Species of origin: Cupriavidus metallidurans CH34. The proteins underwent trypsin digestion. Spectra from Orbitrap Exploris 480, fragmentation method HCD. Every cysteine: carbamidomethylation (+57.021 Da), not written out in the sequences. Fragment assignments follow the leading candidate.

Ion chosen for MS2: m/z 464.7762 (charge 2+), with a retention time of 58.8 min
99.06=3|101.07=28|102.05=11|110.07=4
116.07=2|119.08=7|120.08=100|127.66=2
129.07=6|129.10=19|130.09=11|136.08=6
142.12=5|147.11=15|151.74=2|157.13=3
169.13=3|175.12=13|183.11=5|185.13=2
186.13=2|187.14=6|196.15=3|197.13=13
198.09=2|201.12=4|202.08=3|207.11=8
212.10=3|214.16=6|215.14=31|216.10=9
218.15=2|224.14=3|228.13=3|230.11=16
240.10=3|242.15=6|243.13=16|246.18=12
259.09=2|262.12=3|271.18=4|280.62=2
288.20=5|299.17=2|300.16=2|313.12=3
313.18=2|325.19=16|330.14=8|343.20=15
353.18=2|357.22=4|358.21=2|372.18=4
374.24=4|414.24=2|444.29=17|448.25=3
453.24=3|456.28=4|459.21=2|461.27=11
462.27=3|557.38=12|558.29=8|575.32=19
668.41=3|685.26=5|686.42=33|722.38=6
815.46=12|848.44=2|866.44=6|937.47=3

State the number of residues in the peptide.
It contains 8 residues.

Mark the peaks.
imm E (102.05), y_1+ (175.12), a_2+ (215.14), b_2+ (243.13), y_2-NH3+ (271.18), y_2+ (288.20), int(EIG) (300.16), b_3+ (372.18), y_4+ (444.29), y_5+ (557.38), y_6-H2O+ (668.41), y_6+ (686.42), y_7+ (815.46)

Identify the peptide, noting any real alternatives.
LEEIGVIR (almost certain)